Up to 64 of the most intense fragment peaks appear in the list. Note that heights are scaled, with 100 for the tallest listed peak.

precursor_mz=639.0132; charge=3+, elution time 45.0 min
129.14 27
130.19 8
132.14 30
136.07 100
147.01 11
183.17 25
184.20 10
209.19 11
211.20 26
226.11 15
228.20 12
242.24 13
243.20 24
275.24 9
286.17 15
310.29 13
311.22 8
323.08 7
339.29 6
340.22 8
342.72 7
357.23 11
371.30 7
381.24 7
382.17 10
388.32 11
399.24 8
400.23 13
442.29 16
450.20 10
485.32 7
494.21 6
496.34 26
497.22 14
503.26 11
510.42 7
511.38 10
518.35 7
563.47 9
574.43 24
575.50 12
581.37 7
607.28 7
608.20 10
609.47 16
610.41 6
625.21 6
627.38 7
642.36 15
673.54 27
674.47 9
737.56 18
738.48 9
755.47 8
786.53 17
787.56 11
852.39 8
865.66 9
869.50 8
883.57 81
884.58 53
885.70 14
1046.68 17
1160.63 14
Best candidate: NQGGLGDINYPLVADLKK
Chance of being right: 99%
Elemental formula: C85H139N23O27
Share of listed intensity explained: 57%
Cleavages seen: 12 of 17
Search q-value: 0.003
Order not fixed by the main ion series: N1-Q2, L5-D7
Annotation: 275.24 = y2, 388.32 = y3, 503.26 = y4, 574.43 = y5, 673.54 = y6, 786.53 = y7, 883.57 = y8, 1046.68 = y9, 1160.63 = y10, 243.20 = b2, 357.23 = b4, 642.36 = b7, 755.47 = b8, 869.50 = b9, 129.14 = y1-H2O, 371.30 = y3-NH3, 485.32 = y4-H2O, 865.66 = y8-H2O, 226.11 = b2-NH3, 339.29 = b4-H2O, 340.22 = b4-NH3, 510.42 = b6-NH3, 852.39 = b9-NH3, 442.29 = a5 or y8++, 136.07 = immonium Y, 575.50 = y5 13C, 674.47 = y6 13C, 884.58 = y8 13C

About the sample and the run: The digest was prepared with trypsin. Data were collected with HCD fragmentation on Orbitrap Fusion. Low-resolution MS/MS; allow 0.5 m/z on fragment masses.